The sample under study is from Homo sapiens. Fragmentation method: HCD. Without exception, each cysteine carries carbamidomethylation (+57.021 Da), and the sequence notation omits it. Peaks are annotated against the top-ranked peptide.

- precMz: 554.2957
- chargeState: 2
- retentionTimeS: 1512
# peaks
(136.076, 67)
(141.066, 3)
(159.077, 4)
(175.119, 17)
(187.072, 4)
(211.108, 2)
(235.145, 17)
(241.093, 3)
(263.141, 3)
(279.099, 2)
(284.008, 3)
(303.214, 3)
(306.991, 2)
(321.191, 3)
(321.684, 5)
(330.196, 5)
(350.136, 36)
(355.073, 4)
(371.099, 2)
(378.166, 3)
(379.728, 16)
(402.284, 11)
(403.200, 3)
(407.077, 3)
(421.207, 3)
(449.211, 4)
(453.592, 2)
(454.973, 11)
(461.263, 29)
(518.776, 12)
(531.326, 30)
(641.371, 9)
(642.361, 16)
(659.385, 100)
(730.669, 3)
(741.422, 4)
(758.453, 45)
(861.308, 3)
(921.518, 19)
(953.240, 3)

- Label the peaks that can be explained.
  y1	175.12
y2	303.21
y3	402.28
y4	531.33
y5	659.39
y5(2+)	330.20
y6	758.45
y6(2+)	379.73
y7	921.52
y7(2+)	461.26
y8(2+)	518.78
b2	187.07
b3	350.14
y5-H2O	641.37
y5-NH3	642.36
y5-H2O(2+)	321.19
y5-NH3(2+)	321.68
y6-NH3	741.42
a2	159.08
int. YV-CO	235.15
int. YV	263.14
int. DY	279.10
int. DYV	378.17
Imm-Y	136.08

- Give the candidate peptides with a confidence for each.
  ADYVQEVKR
P(correct): 99%
Alternative assignments: nothing close

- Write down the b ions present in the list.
  b2 and b3.

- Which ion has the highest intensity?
  You are looking at y5 at m/z 659.385, which corresponds to the last 5 residues (QEVKR), charge 1+.

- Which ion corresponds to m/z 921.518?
  You are looking at y7 at m/z 921.518, which corresponds to the last 7 residues (YVQEVKR), charge 1+.